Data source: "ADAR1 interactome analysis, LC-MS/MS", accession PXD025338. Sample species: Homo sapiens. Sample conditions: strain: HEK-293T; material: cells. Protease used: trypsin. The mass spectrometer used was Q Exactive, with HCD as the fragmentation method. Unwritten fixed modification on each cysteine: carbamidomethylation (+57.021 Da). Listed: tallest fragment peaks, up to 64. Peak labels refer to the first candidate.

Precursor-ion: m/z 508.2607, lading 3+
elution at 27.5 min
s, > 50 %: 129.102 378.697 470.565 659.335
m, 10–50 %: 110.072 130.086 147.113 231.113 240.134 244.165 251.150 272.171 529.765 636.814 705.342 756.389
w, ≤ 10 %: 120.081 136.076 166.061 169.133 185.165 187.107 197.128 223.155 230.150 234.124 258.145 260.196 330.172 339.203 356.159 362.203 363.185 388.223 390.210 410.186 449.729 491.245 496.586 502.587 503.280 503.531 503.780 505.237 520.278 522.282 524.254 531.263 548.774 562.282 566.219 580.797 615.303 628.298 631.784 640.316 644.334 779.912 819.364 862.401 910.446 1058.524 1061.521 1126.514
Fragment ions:
* 147.113 = y1 +K
* 363.185 = y3 +SE
* 522.282 = y8 2+
* 636.814 = y10 2+ +ND
* 705.342 = y11 2+ +H
* 470.565 = y11 3+
* 251.150 = b2 +LH
* 449.729 = b7 2+
* 1061.521 = b8 +Y
* 531.263 = b8 2+
* 580.797 = b9 2+ +V
* 129.102 = y1-H2O
* 130.086 = y1-NH3
* 258.145 = y2-H2O
* 628.298 = y10-NH3 2+
* 615.303 = b10-H2O 2+
* 223.155 = a2
* 502.587 = p-NH3 3+
* 110.072 = immonium H
* 136.076 = immonium Y
Sequences that fit:
1) LHNDRVYYVSEK	very strong
PTMs: none; Elemental formula: C68H103N19O21; Monoisotopic mass: 1521.7576 Da; Precursor mass error: +1.8 ppm; Share of listed intensity explained: 43%; Bonds covered: 7 of 11; Measured neutral mass: 1521.760 Da; Order taken from the database: N3-D4, R5-Y7, S10-E11